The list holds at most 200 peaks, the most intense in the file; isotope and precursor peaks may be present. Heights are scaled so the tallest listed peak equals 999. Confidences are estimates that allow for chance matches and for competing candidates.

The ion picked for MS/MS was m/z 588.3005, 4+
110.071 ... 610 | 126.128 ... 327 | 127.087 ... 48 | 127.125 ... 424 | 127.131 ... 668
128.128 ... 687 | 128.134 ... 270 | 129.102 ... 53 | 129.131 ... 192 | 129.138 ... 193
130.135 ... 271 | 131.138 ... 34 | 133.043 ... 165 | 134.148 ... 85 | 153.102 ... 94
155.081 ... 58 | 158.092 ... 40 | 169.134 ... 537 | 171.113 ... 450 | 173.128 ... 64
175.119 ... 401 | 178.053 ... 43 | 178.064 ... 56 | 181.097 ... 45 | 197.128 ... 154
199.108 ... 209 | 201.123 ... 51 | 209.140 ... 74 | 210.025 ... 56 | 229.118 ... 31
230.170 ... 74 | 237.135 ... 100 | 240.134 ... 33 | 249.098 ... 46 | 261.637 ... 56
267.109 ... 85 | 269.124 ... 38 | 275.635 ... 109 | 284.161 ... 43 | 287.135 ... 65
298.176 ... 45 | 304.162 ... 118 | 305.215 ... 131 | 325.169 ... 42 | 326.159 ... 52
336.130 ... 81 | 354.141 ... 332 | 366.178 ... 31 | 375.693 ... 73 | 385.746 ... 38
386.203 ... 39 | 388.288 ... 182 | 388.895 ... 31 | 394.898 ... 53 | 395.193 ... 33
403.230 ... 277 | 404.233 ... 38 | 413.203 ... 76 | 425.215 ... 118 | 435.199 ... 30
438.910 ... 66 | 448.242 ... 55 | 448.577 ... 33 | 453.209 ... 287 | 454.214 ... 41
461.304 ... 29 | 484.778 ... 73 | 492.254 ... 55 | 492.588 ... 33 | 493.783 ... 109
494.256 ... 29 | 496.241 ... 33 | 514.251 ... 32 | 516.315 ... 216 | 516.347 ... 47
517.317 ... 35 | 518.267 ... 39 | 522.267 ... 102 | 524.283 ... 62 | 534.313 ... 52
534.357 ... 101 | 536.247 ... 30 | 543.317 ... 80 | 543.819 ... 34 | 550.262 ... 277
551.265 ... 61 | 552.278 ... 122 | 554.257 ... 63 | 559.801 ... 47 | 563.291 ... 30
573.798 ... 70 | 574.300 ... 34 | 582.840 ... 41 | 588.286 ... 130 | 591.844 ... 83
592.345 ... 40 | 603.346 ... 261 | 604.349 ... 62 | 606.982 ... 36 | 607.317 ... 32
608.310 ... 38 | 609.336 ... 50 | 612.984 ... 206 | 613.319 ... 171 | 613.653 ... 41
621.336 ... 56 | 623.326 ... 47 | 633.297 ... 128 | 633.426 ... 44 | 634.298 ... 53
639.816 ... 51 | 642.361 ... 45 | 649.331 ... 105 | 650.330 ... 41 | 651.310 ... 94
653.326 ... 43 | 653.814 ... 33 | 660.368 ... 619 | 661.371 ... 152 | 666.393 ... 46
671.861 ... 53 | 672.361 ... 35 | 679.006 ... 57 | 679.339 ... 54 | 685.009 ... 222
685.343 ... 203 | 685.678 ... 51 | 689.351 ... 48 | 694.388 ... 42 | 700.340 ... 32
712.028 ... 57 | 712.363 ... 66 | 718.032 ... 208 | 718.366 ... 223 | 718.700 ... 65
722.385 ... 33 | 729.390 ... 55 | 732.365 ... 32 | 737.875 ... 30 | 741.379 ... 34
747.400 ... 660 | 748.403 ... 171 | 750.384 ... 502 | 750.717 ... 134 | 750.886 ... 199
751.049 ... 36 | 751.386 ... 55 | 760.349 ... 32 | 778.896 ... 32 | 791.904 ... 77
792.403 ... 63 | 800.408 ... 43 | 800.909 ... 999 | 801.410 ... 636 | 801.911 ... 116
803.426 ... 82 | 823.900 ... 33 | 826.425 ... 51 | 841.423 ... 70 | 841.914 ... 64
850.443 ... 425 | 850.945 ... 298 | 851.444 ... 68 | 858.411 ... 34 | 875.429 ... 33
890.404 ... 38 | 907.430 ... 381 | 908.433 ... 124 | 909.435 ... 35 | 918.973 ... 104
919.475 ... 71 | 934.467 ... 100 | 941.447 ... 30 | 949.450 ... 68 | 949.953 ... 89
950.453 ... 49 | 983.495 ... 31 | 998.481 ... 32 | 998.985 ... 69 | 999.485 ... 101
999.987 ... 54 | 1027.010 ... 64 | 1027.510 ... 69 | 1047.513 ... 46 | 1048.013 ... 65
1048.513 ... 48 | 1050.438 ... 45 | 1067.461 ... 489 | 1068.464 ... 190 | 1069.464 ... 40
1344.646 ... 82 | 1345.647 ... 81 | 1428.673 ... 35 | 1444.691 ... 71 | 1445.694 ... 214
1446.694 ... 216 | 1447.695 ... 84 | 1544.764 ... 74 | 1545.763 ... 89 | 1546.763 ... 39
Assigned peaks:
- y1, 175.119
- y2, 304.162
- y3, 403.230
- y4, 516.315
- y5, 603.346
- y6, 660.368
- y7, 747.400
- y8, 907.430
- y9, 1067.461
- y11(2+), 800.909
- y12(2+), 850.443
- y13(2+), 918.973
- y13(3+), 612.984
- y14(2+), 983.495
- y15(2+), 1027.010
- y15(3+), 685.009
- y16(3+), 718.032
- b2, 199.108
- b3, 298.176
- b5, 514.251
- b6, 651.310
- b6(2+), 326.159
- b7, 750.384
- b7(2+), 375.693
- b9(2+), 642.361
- b10(2+), 722.385
- y1-NH3, 158.092
- y2-NH3, 287.135
- y3-NH3, 386.203
- y7-H2O, 729.390
- y8-NH3, 890.404
- y9-NH3, 1050.438
- y10-H2O(2+), 741.379
- y11-H2O(2+), 791.904
- b2-H2O, 181.097
- b5-H2O, 496.241
- b6-H2O, 633.297
- b7-H2O, 732.365
- a2, 171.113
- int(PV-CO), 169.134
- int(VT-CO), 173.128
- int(PV), 197.128
- int(VT), 201.123
- int(HV-CO), 209.140
- int(VE), 229.118
- int(HV), 237.135
- int(EH-H2O), 249.098
- int(EH), 267.109
- int(PVS), 284.161
- int(SEH-H2O), 336.130
- int(SEH), 354.141
- int(EHV), 366.178
- int(PVSE), 413.203
- int(VSEH), 453.209
- int(TK[TMTpro]-H2O), 516.347
- int(TK[TMTpro]), 534.357
- int(PVSEH), 550.262
- int(VTK[TMTpro]), 633.426
- int(PVSEHV), 649.331
- int(TK[TMTpro]C[Carbamidomethyl]), 694.388
- immonium H, 110.071
- immonium C(cam), 133.043
- intact tag, 305.215
- tag reporter, 126.128
- tag reporter, 127.125
- tag reporter, 127.131
- tag reporter, 128.128
- tag reporter, 128.134
- tag reporter, 129.131
- tag reporter, 129.138
- tag reporter, 130.135
- tag reporter, 131.138
- tag reporter, 134.148
- y3 iso1, 404.233
- int(VSEH) iso1, 454.214
- y4 iso1, 517.317
- int(PVSEH) iso1, 551.265
- y5 iso1, 604.349
- y13(3+) iso1, 613.319
- y13(3+) iso2, 613.653
- b6-H2O iso1, 634.298
- int(PVSEHV) iso1, 650.330
- y6 iso1, 661.371
- y15(3+) iso1, 685.343
- y15(3+) iso2, 685.678
- y16(3+) iso1, 718.366
- y16(3+) iso2, 718.700
- y7 iso1, 748.403
- y11-H2O(2+) iso1, 792.403
- y11(2+) iso1, 801.410
- y11(2+) iso2, 801.911
- y12(2+) iso1, 850.945
- y12(2+) iso2, 851.444
- y8 iso1, 908.433
- y8 iso2, 909.435
- y13(2+) iso1, 919.475
- y15(2+) iso1, 1027.510
- y9 iso1, 1068.464
- y9 iso2, 1069.464
Peptide: TPVSEHVTK[TMTpro]C[Carbamidomethyl]C[Carbamidomethyl]SGSLVER, probability 0.99
Formula: C91[13C]7H165N27[15N]2O33S2 | Calculated monoisotopic mass: 2349.1742 Da | Precursor mass error: -0.5 ppm | Matched intensity: 74% | Cleavages seen: 15 of 17 | Source protein: Albumin (Alb, P07724) | Species: Mus musculus | Neutral mass: 2349.173 Da

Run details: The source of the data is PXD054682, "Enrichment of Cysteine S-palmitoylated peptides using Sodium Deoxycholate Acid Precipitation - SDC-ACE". The study's record names Acyrthosiphon pisum and Mus musculus. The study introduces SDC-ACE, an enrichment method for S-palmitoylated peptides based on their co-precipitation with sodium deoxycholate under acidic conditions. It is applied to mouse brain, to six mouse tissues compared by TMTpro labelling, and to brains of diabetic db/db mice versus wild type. Experimental condition: material: tissue membrane protein fraction (pooled TMT mix of six tissues); tmt channels: kidney, heart, brain, liver, brown adipose tissue, white adipose tissue (2 replicates each), tissue mixture; extract: SDC-ACE enriched de-palmitoylated peptides; method: TMTpro labelling, high pH RP fractionation, Orbitrap Exploris 480, HCD; fraction: high pH fraction 04. The proteins had been digested by trypsin. Ion dissociation was performed by HCD.